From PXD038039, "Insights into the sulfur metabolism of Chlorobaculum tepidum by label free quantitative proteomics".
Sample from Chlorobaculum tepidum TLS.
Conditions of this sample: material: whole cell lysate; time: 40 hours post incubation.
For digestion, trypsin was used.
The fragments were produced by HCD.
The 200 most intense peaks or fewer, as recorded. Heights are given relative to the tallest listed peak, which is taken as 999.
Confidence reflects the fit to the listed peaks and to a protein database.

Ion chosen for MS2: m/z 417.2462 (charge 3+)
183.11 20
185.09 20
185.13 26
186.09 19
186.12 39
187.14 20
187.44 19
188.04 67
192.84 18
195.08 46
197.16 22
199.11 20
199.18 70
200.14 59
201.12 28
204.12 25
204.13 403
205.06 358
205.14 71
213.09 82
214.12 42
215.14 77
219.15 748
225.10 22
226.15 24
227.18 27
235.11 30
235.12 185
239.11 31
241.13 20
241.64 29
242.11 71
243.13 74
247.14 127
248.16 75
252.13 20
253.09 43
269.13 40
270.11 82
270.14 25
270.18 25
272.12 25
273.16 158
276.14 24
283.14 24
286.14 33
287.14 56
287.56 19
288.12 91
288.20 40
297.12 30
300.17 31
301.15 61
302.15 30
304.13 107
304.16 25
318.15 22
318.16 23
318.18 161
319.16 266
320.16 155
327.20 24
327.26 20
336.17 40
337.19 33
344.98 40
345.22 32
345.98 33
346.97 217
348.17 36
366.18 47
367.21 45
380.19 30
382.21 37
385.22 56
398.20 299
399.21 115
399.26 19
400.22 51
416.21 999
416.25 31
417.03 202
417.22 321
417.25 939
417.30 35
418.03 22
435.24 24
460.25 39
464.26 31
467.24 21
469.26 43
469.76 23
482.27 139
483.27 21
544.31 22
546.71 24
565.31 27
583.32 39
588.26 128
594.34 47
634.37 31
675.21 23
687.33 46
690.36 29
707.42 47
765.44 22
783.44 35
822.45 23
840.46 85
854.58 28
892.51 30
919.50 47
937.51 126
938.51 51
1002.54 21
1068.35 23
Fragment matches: 185.13 [b2], 241.64 [y4++], 248.16 [y2], 367.21 [y3-H2O], 385.22 [y3], 417.25 [precursor+++], 460.25 [y9-H2O++], 464.26 [y4-H2O], 469.26 [y9++], 469.76 [y9++ 13C], 482.27 [y4], 483.27 [y4 13C], 565.31 [y5-H2O], 583.32 [y5], 783.44 [y7], 822.45 [y8-H2O], 840.46 [y8], 919.50 [y9-H2O], 937.51 [y9], 938.51 [y9 13C]
Proposed sequence: IAKPGSITPHTK
Confidence: high
Molecular formula: C56H96N16O16 | Monoisotopic mass: 1248.7190 Da | Mass error: -1.8 ppm | Backbone bonds with an ion: 8 of 11 | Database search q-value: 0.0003 | Precursor neutral mass: 1248.717 Da | Order not fixed by the main ion series: I1-A2, S6-I7, T11-K12